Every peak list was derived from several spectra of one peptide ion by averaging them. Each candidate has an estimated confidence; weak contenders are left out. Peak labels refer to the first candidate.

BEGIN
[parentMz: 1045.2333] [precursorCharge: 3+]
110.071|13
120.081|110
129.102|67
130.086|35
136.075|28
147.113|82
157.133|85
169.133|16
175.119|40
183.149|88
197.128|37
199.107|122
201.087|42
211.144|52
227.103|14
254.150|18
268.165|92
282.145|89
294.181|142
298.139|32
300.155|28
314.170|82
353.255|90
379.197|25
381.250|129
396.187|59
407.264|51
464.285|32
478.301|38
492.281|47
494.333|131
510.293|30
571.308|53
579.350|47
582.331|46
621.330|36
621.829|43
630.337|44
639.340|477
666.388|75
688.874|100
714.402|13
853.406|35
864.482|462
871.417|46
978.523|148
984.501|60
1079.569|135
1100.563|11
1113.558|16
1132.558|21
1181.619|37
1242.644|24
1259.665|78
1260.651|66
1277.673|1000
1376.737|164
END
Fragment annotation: y1 (147.113), y2 (294.181), y3 (407.264), y4 (478.301), y5 (579.350), y8 (864.482), y9 (978.523), y10 (1079.569), y12 (1277.673), y12++ (639.340), y13 (1376.737), y13++ (688.874), y1-H2O (129.102), y1-NH3 (130.086), y12-H2O (1259.665), y12-NH3 (1260.651), y12-H2O++ (630.337), internal VP-CO (169.133), internal PI-CO (183.149), internal VP (197.128), internal PT (199.107), internal AE (201.087), internal PI (211.144), internal EP (227.103), internal PIG (268.165), internal PTT-H2O (282.145), internal AEP (298.139), internal PTT (300.155), internal IAE (314.170), internal PIGI (381.250), internal PIGII (494.333), internal PTSTAI (571.308), imm. F (120.081)
Suggested sequence: TFGTITIAEPIGIIC[Carbamidomethyl]GIVPTTNPTSTAIFK
Chance of being right: 0.90
Molecular formula: C143H233N33O43S
Calculated monoisotopic mass: 3132.6781 Da
Share of listed intensity explained: 82%
Backbone bonds with an ion: 10 of 29
Protein's organism: Escherichia coli
Stretches of unproven order: T1-I17, P19-T20, P23-S25

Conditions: Material from Escherichia coli was analysed. Ion dissociation was performed by HCD.